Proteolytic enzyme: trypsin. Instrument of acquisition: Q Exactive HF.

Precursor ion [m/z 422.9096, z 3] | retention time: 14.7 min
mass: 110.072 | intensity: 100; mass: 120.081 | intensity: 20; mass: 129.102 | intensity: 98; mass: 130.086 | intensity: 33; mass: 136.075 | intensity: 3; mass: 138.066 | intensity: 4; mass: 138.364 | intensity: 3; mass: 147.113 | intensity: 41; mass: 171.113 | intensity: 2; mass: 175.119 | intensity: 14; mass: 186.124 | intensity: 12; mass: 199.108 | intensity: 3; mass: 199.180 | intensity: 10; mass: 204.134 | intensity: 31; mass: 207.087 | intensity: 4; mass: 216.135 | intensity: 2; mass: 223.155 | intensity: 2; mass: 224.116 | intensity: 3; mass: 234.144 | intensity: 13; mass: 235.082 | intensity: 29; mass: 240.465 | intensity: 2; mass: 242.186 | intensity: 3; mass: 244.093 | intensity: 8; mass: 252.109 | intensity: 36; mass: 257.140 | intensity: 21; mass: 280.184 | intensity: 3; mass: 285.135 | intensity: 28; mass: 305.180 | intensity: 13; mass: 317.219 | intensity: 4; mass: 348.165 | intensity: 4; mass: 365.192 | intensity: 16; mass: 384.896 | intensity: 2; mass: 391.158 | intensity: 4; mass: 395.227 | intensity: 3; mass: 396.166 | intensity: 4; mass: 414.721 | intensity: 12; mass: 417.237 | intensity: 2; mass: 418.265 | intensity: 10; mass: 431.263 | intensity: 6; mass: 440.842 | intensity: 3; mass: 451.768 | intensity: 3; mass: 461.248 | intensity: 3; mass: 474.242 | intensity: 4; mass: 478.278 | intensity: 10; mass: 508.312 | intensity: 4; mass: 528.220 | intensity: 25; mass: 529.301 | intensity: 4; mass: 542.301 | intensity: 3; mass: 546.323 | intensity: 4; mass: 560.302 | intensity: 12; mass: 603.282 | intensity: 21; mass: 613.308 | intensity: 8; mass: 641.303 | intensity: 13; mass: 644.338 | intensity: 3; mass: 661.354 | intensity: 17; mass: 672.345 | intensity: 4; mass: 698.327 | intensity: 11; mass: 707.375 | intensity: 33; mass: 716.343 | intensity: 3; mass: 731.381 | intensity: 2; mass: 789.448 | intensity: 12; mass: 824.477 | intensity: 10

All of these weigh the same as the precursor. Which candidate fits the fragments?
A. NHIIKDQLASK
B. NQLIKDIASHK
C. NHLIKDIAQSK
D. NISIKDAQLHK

Best fit: A
For the b and y ions, the match counts are 13 for A, 1 for B, 11 for C and 1 for D.

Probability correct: 0.99
Ion assignments: 110.072 [H immonium], 129.102 [y1-H2O+], 130.086 [y1-NH3+], 147.113 [y1+], 216.135 [y2-H2O+], 224.116 [a2+], 234.144 [y2+], 235.082 [b2-NH3+], 242.186 [internal IK], 244.093 [internal DQ], 252.109 [b2+], 305.180 [y3+], 348.165 [b3-NH3+], 365.192 [b3+], 384.896 [y10+++], 395.227 [y7++], 417.237 [precursor-NH3+++], 418.265 [y4+], 451.768 [y8++], 461.248 [b4-NH3+], 478.278 [b4+], 508.312 [y9++], 529.301 [y5-NH3+], 546.323 [y5+], 661.354 [y6+], 789.448 [y7+]